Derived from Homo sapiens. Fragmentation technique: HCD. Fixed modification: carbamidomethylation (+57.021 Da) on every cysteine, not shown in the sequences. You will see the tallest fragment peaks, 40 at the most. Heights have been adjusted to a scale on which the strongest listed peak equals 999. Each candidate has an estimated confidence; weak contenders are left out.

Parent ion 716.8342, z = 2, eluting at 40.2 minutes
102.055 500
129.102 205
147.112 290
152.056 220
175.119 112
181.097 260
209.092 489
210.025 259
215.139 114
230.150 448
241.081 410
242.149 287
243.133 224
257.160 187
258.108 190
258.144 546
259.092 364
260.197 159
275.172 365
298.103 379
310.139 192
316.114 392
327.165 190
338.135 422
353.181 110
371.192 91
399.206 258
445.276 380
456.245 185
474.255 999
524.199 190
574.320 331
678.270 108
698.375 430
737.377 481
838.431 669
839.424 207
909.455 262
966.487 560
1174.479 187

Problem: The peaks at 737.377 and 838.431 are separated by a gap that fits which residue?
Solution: A difference of 101.054 is observed; it matches threonine (T), residue mass 101.048.

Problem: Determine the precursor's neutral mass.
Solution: A neutral mass of 1431.654 Da follows from (m/z − 1.00728) × 2.

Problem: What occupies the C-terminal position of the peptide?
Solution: Lysine, i.e. K.

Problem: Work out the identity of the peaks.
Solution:
147.112 y1 +K
275.172 y2 +Q
445.276 y4 +GI
574.320 y5 +E
737.377 y6 +Y
838.431 y7 +T
909.455 y8 +A
966.487 y9 +G
209.092 b2 +[-17.0265]-QP
338.135 b3 +E
524.199 b5 +EG
129.102 y1-18
257.160 y2-18
258.144 y2-17
678.270 b7-18
181.097 a2
310.139 a3
241.081 EE-18 internal
242.149 IQ internal
258.108 EGA internal
259.092 EE internal
298.103 EEG-18 internal
316.114 EEG internal
102.055 immonium E

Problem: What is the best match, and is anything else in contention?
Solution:
1. [-17.0265]-QPEEGATYEGIQK, high

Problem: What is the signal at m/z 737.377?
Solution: The identity of the m/z 737.377 peak is y6: the last 6 residues (YEGIQK), charge 1+.

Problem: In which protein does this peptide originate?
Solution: Cytosolic 10-formyltetrahydrofolate dehydrogenase (ALDH1L1, O75891), residues 193 to 205 (not unique: other genes encoding it, 1).